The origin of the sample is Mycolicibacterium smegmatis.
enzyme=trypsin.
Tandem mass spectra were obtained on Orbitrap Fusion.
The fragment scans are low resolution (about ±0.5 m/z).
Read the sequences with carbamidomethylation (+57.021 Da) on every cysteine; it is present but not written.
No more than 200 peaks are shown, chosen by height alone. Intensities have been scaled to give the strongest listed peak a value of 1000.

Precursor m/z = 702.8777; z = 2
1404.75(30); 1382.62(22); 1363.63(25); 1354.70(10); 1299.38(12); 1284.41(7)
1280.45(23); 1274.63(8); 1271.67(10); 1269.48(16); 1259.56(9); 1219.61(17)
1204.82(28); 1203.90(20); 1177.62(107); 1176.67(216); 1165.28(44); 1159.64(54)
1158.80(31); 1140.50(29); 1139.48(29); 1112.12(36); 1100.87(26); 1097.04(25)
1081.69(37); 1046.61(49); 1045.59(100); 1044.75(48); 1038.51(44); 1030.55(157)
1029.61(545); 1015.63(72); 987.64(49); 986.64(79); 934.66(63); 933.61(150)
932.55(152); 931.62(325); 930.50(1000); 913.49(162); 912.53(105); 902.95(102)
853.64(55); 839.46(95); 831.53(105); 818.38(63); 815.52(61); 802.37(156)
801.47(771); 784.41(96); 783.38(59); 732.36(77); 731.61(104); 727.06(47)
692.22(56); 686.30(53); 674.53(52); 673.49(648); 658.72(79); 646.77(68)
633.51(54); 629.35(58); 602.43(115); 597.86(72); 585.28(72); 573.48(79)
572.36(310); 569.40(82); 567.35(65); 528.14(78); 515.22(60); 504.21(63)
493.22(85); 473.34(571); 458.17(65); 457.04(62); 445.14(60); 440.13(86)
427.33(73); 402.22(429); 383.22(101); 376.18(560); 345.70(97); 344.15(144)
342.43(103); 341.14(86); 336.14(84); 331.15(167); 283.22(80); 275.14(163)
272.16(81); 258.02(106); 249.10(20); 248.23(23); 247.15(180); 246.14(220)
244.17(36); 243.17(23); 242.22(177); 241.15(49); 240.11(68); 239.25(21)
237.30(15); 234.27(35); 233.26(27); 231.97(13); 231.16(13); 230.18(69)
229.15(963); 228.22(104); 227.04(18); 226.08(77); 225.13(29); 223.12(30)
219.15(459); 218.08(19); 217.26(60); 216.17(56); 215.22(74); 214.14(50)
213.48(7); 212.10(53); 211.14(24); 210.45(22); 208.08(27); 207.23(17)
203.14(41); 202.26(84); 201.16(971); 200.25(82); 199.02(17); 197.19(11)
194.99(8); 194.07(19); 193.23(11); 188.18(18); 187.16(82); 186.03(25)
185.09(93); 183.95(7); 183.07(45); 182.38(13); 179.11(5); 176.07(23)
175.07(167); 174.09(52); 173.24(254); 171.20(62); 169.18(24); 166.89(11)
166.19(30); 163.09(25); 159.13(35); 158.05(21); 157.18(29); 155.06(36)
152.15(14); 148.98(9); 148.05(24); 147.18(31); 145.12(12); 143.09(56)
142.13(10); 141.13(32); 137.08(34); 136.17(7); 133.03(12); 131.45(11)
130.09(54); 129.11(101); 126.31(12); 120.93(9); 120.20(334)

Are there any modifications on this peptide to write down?
No modification to report.

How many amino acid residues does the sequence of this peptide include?
Length: 13 residues.

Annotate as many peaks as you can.
immonium F (120.20); y1-H2O (157.18); y1 (175.07); a2 (201.16); b2-H2O (211.14); y2-H2O (228.22); b2 (229.15); y2 (246.14); b3 (376.18); y4 (402.22); y5 (473.34); y6 (572.36); y6 iso1 (573.48); y7 (673.49); y7 iso1 (674.53); b6 (732.36); y8-H2O (783.38); y8-NH3 (784.41); y8 (801.47); y8 iso1 (802.37); y9-H2O (912.53); y9-NH3 (913.49); y9 (930.50); y9 iso1 (931.62); y10 (1029.61); y10 iso1 (1030.55); y11 (1176.67); y11 iso1 (1177.62)

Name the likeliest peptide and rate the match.
DIFVEQTVAGVAR 0.99

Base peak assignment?
At m/z 930.50 the ion is y9, which denotes the last 9 residues (EQTVAGVAR), charge 1+.

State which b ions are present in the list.
b2, b3 and b6.